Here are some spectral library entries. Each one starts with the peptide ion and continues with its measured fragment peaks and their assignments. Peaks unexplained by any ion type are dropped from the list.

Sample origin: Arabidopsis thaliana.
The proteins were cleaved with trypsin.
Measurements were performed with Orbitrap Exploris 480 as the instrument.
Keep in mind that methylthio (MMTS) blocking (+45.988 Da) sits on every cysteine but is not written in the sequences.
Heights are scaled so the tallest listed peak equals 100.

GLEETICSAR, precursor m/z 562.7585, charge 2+
- '143.1177','100' a2
- '300.1581','6' b3
- '316.1600','6' y3-NH3
- '333.1887','15' y3
- '465.1570','7' y4-NH3
- '595.2676','47' y5
- '696.3172','79' y6
- '807.3542','18' y7-H2O
- '825.3582','68' y7
- '954.4022','69' y8
ID confidence: very strong

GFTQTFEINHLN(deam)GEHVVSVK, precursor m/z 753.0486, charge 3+
- '120.0808','84' Imm-F
- '147.1126','53' y1
- '177.1031','100' a2
- '205.0972','45' b2
- '246.1808','23' y2
- '306.1474','20' b3
- '333.2148','43' y3
- '365.1928','9' int. INH
- '378.1689','14' int. TFE
- '432.2741','46' y4
- '667.3420','26' y12++
- '854.4709','46' y8
- '969.4978','89' y9
- '1082.5901','43' y10
- '1575.8174','32' y14
- '1722.8840','48' y15
- '1823.9366','92' y16
- '1934.9619','45' y17-NH3
ID confidence: very strong

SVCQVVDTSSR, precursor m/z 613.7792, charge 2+
- '175.1191','43' y1
- '187.1082','46' b2
- '450.2296','41' y4
- '565.2568','54' y5
- '664.3229','100' y6
- '763.4022','87' y7
- '1040.4519','72' y9
ID confidence: very strong